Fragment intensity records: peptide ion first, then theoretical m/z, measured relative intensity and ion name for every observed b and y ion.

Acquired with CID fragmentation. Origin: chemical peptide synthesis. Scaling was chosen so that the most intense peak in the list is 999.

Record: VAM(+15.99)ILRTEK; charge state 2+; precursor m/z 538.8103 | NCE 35
171.113 103 b2
276.155 31 y2
318.148 124 b3
350.712 21 b6 2+
377.203 113 y3
380.240 41 y6 2+
401.236 62 b7 2+
431.232 216 b4
453.758 999 y7 2+
465.758 103 b8 2+
489.276 886 y8 2+
533.304 124 y4
544.316 31 b5
646.388 515 y5
700.417 216 b6
759.472 453 y6
801.465 103 b7
906.508 536 y7
930.508 525 b8
977.545 41 y8

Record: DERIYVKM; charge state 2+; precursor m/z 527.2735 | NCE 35
278.153 120 y2
377.222 30 y3
401.178 30 b3
405.239 60 y6 2+
452.748 50 b7 2+
469.760 929 y7 2+
514.262 40 b4
540.285 10 y4
677.325 160 b5
776.394 999 b6
904.489 170 b7

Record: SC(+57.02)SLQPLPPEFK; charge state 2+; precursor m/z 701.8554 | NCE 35
248.070 50 b2
294.181 50 y2
335.102 50 b3
448.186 70 b4
520.277 40 y4
576.245 350 b5
578.324 30 y10 2+
617.329 769 y5
658.339 30 y11 2+
673.297 20 b6
730.413 20 y6
786.381 490 b7
827.466 999 y7
883.434 40 b8
955.525 200 y8
1068.609 40 y9
1109.530 70 b10
1155.641 100 y10
1256.598 40 b11

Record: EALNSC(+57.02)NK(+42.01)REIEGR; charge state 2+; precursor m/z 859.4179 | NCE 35
361.183 90 y3
465.262 20 y7 2+
474.267 200 y4
480.216 10 b8 2+
515.246 10 b5
522.283 40 y8 2+
602.299 50 y9 2+
603.310 180 y5
622.788 20 b10 2+
645.815 90 y10 2+
702.836 70 y11 2+
743.851 40 b12 2+
759.411 100 y6
772.362 20 b13 2+
789.320 20 b7
794.897 999 y13 2+
929.516 30 y7
959.425 10 b8
1043.559 30 y8
1115.526 110 b9
1244.569 190 b10
1357.653 140 b11
1486.695 529 b12
1543.717 120 b13

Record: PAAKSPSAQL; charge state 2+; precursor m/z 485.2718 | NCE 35
169.097 140 b2
240.134 80 b3
260.160 100 y2
331.198 30 y3
355.695 50 b8 2+
368.229 110 b4
401.227 50 y8 2+
418.230 20 y4
419.725 999 b9 2+
436.745 20 y9 2+
455.261 140 b5
515.282 110 y5
552.314 20 b6
602.314 110 y6
639.346 60 b7
710.383 280 b8
730.409 80 y7
801.446 450 y8
838.442 70 b9
872.484 130 y9

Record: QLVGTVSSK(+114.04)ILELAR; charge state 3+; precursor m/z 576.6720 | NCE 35
175.119 70 y1
242.150 50 b2
246.156 150 y2
301.187 80 y5 2+
341.218 50 b3
357.729 60 y6 2+
359.240 310 y3
398.240 10 b4
478.798 110 y7 2+
488.283 829 y4
499.287 70 b5
507.783 20 b9 2+
522.314 230 y8 2+
565.830 330 y9 2+
598.356 90 b6
601.367 999 y5
615.364 190 y10 2+
620.867 20 b11 2+
665.888 140 y11 2+
685.388 90 b7
694.399 470 y12 2+
714.451 420 y6
741.930 20 b13 2+
743.933 480 y13 2+
772.420 70 b8
777.448 30 b14 2+
800.475 20 y14 2+
956.589 40 y7
1043.621 10 y8
1130.653 10 y9

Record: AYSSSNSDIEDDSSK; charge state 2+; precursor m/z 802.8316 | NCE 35
235.108 30 b2
321.177 50 y3
322.140 50 b3
409.172 20 b4
436.204 110 y4
454.696 30 y8 2+
496.204 50 b5
498.212 20 y9 2+
551.231 210 y5
555.233 30 y10 2+
598.749 50 y11 2+
610.247 60 b6
642.265 80 y12 2+
680.273 420 y6
685.781 390 y13 2+
697.279 40 b7
767.313 170 y14 2+
793.357 999 y7
812.306 20 b8
908.384 280 y8
925.390 90 b9
995.416 300 y9
1054.432 50 b10
1109.459 260 y10
1169.459 70 b11
1196.491 230 y11
1283.523 250 y12
1284.486 110 b12
1370.555 260 y13
1371.518 90 b13
1458.550 40 b14

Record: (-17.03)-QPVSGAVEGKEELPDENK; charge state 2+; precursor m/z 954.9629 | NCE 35
308.160 20 b3
390.198 90 y3
395.193 20 b4
452.214 170 b5
505.225 100 y4
523.251 390 b6
579.786 10 y10 2+
602.278 999 y5
622.320 200 b7
654.328 10 b13 2+
693.841 30 y12 2+
715.362 320 y6
729.360 50 y13 2+
751.362 100 b8
757.870 110 y14 2+
801.386 310 y15 2+
808.384 30 b9
844.405 140 y7
850.921 80 y16 2+
899.447 20 y17 2+
936.479 20 b10
973.447 210 y8
1065.521 140 b11
1101.542 90 y9
1158.564 609 y10
1194.564 300 b12
1287.606 450 y11
1307.648 380 b13
1386.675 210 y12
1404.701 20 b14
1457.712 40 y13
1514.733 40 y14
1519.728 210 b15
1601.765 10 y15
1648.770 90 b16
1762.813 40 b17

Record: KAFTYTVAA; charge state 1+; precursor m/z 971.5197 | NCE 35
448.255 40 b4
611.319 140 b5
712.366 120 b6
772.388 10 y7
811.435 999 b7
882.472 599 b8

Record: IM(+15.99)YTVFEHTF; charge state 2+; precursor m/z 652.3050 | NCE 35
261.127 220 b2
267.134 50 y2
404.193 120 y3
424.190 130 b3
519.242 40 b8 2+
522.245 10 y8 2+
525.238 80 b4
533.235 110 y4
569.766 330 b9 2+
595.763 160 y9 2+
624.306 170 b5
680.304 460 y5
771.375 50 b6
779.372 160 y6
880.420 280 y7
900.417 50 b7
1037.476 50 b8
1043.483 999 y8
1138.524 10 b9
1190.519 30 y9

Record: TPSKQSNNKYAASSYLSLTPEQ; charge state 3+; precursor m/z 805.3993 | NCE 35
373.172 130 y3
474.219 40 y4
610.307 10 b11 2+
645.826 20 b12 2+
674.336 20 y6
689.341 10 b13 2+
732.857 20 b14 2+
787.420 20 y7
870.931 80 b16 2+
914.447 30 b17 2+
970.989 200 b18 2+
1021.513 999 b19 2+
1134.561 130 b21 2+

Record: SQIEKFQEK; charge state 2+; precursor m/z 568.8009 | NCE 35
216.098 659 b2
276.155 150 y2
293.663 40 b5 2+
329.182 210 b3
404.214 130 y3
404.714 50 y6 2+
431.227 30 b7 2+
458.225 180 b4
461.256 400 y7 2+
495.748 70 b8 2+
525.285 160 y8 2+
551.282 999 y4
586.320 40 b5
679.377 450 y5
733.388 130 b6
808.420 869 y6
861.446 250 b7
921.504 989 y7
990.489 340 b8

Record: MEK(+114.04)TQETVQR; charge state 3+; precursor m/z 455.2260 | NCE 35
175.119 90 y1
201.627 90 y3 2+
252.118 100 b3 2+
261.090 310 b2
302.642 120 b4 2+
303.178 480 y2
316.672 80 y5 2+
366.671 330 b5 2+
380.701 130 y6 2+
402.246 599 y3
431.192 579 b6 2+
481.716 330 b7 2+
503.228 999 b3
531.250 170 b8 2+
552.294 829 y8 2+
595.280 70 b9 2+
604.276 130 b4
616.815 569 y9 2+
632.336 549 y5
732.334 100 b5
760.395 20 y6
861.377 60 b6
962.425 10 b7